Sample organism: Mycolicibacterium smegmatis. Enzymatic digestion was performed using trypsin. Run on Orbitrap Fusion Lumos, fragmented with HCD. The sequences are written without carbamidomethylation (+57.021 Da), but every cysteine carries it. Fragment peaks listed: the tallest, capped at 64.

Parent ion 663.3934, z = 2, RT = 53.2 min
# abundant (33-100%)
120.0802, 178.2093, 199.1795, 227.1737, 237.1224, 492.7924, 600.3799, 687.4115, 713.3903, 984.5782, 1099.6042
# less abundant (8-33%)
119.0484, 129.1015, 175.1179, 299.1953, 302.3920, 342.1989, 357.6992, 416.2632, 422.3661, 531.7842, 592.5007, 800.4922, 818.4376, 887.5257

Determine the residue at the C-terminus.
Arginine, R.

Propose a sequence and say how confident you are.
1. LLDPSLSAAGILR (99%)

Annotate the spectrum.
175.1179 = y1, 600.3799 = y6, 687.4115 = y7, 800.4922 = y8, 887.5257 = y9, 984.5782 = y10, 492.7924 = y10²⁺, 1099.6042 = y11, 227.1737 = b2, 342.1989 = b3, 199.1795 = a2

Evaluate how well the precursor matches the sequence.
Expected m/z 663.3930; deviation +0.6 ppm.

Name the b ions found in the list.
b2 and b3.

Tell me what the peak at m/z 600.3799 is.
Peak m/z 600.3799 -> y6: the last 6 residues (AAGILR), charge 1+.